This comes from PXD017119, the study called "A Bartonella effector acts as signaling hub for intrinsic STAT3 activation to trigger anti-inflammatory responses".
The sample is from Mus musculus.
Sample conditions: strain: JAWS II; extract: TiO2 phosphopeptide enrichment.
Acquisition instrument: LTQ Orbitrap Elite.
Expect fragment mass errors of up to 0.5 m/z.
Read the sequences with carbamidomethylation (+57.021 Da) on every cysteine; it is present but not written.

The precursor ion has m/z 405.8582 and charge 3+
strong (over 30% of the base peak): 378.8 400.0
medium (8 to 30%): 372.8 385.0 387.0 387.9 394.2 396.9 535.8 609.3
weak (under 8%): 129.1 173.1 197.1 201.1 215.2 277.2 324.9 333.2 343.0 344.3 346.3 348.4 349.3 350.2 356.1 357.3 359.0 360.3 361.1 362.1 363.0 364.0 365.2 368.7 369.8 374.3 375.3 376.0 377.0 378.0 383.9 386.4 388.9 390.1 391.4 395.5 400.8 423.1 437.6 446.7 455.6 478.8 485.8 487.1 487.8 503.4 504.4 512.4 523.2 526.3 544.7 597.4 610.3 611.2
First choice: LKTS[Phospho]SEQSQK (30%); else LKTSSEQS[Phospho]QK (25%); else LKTSS[Phospho]EQSQK (25%); else LKT[Phospho]SSEQSQK (15%)
Too few site-determining ions to place the modification firmly.
Precursor neutral mass: 1214.553 Da
Labelled peaks for the first candidate: [(378.8, "b7-H3PO4 2+"), (400.0, "precursor-H2O 3+"), (487.8, "y8 2+"), (597.4, "b5")]